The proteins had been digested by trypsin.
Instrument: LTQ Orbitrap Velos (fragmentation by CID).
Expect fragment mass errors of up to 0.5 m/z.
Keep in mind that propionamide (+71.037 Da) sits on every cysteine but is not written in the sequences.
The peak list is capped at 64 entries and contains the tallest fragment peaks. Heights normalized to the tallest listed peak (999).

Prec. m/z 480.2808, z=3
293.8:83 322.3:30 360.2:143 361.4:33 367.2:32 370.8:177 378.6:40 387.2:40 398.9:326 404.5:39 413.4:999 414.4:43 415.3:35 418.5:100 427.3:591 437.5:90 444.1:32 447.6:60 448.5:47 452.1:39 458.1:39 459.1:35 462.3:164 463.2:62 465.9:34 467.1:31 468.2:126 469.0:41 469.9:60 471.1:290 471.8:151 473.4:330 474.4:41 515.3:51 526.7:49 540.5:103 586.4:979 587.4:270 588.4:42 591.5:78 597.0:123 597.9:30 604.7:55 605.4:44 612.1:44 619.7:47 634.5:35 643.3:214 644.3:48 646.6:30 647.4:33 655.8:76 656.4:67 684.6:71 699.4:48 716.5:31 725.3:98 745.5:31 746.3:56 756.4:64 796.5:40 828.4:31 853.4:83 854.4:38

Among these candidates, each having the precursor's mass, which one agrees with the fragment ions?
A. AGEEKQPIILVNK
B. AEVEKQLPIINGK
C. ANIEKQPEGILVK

Candidate A, AGEEKQPIILVNK.

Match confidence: almost certain, 99%
Fragment annotation: y3 = 360.2; y4 = 473.4; y5 = 586.4; y5(2+) = 293.8; y6 = 699.4; y7 = 796.5; y7(2+) = 398.9; b4 = 387.2; b5 = 515.3; b6 = 643.3; b7(2+) = 370.8; b8 = 853.4; b8(2+) = 427.3; b10(2+) = 540.5; y4 13C = 474.4; y5 13C = 587.4; b6 13C = 644.3; b8 13C = 854.4